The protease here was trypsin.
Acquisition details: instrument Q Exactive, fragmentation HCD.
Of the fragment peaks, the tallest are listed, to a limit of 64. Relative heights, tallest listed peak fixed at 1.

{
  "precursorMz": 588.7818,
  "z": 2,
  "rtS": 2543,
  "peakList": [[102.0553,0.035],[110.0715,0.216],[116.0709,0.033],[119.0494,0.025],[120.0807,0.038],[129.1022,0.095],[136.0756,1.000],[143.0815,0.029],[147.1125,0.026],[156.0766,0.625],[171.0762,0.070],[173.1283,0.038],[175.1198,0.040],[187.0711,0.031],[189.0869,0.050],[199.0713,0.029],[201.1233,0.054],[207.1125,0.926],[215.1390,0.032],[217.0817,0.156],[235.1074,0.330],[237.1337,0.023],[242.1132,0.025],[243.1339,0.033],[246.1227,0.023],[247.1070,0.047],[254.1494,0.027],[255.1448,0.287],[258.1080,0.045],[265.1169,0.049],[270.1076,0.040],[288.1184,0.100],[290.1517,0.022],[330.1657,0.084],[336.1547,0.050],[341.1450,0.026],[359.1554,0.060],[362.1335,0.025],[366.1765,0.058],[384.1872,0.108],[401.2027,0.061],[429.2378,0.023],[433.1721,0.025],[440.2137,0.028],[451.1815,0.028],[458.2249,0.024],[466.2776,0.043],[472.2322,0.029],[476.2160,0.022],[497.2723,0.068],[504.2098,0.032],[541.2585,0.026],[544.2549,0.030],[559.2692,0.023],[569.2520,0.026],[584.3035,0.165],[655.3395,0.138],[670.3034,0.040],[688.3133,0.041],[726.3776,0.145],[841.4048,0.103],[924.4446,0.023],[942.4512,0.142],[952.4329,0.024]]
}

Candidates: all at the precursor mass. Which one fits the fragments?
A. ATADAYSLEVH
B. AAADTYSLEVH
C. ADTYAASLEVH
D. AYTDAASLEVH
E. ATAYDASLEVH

D fits best. Match counts for b and y ions: 6 for A, 6 for B, 10 for C, 12 for D and 6 for E.

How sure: 99%
Ion assignments: 136.0756 immonium Y; 207.1125 a2; 156.0766 y1; 235.1074 b2; 255.1448 y2; 110.0715 immonium H; 584.3035 y5; 217.0817 TD internal; 726.3776 y7; 942.4512 y9; 655.3395 y6; 384.1872 y3; 841.4048 y8; 288.1184 TDA internal; 330.1657 SLE internal; 497.2723 y4; 401.2027 ASLE internal; 359.1554 TDAA internal; 366.1765 y3-H2O; 201.1233 SL internal; 189.0869 TD-CO internal; 336.1547 b3; 265.1169 YT internal; 247.1070 YT-H2O internal; 258.1080 DAA internal; 270.1076 TDA-H2O internal; 173.1283 SL-CO internal; 102.0553 immonium E; 243.1339 LE internal; 215.1390 LE-CO internal; 504.2098 b5-H2O; 187.0711 DA internal; 544.2549 y10-H2O^2+; 143.0815 AA internal; 199.0713 TD-H2O internal; 451.1815 b4; 433.1721 b4-H2O; 237.1337 y2-H2O; 924.4446 y9-H2O